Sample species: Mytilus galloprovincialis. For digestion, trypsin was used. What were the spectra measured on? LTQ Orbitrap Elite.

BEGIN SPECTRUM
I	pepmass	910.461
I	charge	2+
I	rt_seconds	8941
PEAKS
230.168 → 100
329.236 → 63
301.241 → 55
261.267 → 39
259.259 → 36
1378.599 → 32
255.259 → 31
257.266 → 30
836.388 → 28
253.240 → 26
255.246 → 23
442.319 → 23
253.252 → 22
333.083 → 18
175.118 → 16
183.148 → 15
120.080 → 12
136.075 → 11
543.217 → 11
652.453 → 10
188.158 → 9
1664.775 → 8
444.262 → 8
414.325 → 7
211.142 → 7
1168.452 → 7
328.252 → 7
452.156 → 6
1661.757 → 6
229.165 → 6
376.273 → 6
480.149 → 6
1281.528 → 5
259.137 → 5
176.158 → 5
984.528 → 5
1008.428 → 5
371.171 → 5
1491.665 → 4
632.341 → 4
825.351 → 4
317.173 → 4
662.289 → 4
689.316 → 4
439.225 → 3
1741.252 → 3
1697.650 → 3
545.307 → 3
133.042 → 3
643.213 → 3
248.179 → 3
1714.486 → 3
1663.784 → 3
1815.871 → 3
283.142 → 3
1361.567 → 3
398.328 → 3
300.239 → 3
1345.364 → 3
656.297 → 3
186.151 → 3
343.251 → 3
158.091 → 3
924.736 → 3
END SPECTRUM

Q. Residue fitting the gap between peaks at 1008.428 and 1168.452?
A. Observed difference: 160.024. Matching residue: cysteine (C) with carbamidomethylation. Residue mass: 160.031.

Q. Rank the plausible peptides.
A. (+229.16)-VIPIC(+57.02)GDFYSYTR
Conf.: very high

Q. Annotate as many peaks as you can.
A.
  120.080 imm F
  133.042 imm C(cam)
  136.075 imm Y
  158.091 y1-NH3
  175.118 y1
  230.168 tag ion
  259.137 y2-NH3
  301.241 a1
  329.236 b1
  333.083 C(+57.02)GD internal
  371.171 PIC(+57.02) internal
  414.325 a2
  439.225 y3
  442.319 b2
  480.149 C(+57.02)GDF internal
  543.217 PIC(+57.02)GD internal
  652.453 b4
  689.316 y5
  836.388 y6
  984.528 b7
  1008.428 y8
  1168.452 y9
  1281.528 y10
  1361.567 y11-NH3
  1378.599 y11
  1491.665 y12